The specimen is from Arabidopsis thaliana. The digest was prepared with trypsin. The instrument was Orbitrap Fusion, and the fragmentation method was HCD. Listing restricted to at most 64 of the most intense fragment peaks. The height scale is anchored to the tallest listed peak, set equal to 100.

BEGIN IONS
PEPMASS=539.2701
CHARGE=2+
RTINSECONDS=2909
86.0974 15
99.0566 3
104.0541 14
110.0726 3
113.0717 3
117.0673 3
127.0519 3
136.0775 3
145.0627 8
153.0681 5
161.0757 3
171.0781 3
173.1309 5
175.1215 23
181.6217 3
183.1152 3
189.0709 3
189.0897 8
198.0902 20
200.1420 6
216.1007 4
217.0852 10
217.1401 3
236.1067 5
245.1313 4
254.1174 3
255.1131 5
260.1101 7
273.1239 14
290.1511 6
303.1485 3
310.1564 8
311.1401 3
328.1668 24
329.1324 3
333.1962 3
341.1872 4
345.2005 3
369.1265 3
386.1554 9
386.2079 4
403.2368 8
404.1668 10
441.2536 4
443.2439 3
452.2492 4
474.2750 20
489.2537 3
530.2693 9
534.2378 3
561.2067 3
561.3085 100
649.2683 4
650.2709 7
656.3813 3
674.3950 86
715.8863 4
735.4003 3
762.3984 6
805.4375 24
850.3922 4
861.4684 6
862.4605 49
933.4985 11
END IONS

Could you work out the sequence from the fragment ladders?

Neutral mass 1076.526 Da (precursor m/z 539.2701, 2+).

y fragments, read from the C-terminus, starting with one water and one proton (19.018):
y1 175.1215: +156.1037 = R
y2 290.1511: +115.0296 = D
y3 403.2368: +113.0857 = L/I
y4 474.2750: +71.0382 = A
y5 561.3085: +87.0335 = S
y6 674.3950: +113.0865 = L/I
y7 805.4375: +131.0425 = M
y8 862.4605: +57.0230 = G
y9 933.4985: +71.0380 = A
Last y ion to MH+: 144.03 = a gap consistent with G + S

b series, read from the N-terminus, starting from a proton (1.007):
b2 145.0627: +144.0554 = a gap consistent with G + S
b3 216.1007: +71.0380 = A
b4 273.1239: +57.0232 = G
b5 404.1668: +131.0429 = M

The steps fix [144.0554 Da]AGMLSALDR, where a mass stands for residues that they leave open. I and L are not distinguished.

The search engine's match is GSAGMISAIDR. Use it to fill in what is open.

144.0554: GS, 144.053 by calculation
Total: 1076.528 Da calculated, 1076.526 Da from the precursor.

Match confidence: 99%
Fragment ions: 86.10 Imm-L/I; 104.05 Imm-M; 117.07 a2; 127.05 b2-H2O; 145.06 b2; 161.08 int(GM-CO); 175.12 y1; 189.07 int(GM); 198.09 b3-H2O; 216.10 b3; 255.11 b4-H2O; 260.11 int(AGM); 273.12 b4; 290.15 y2; 386.16 b5-H2O; 386.21 y3-NH3; 403.24 y3; 404.17 b5; 474.28 y4; 561.31 y5; 656.38 y6-H2O; 674.40 y6; 805.44 y7; 862.46 y8; 933.50 y9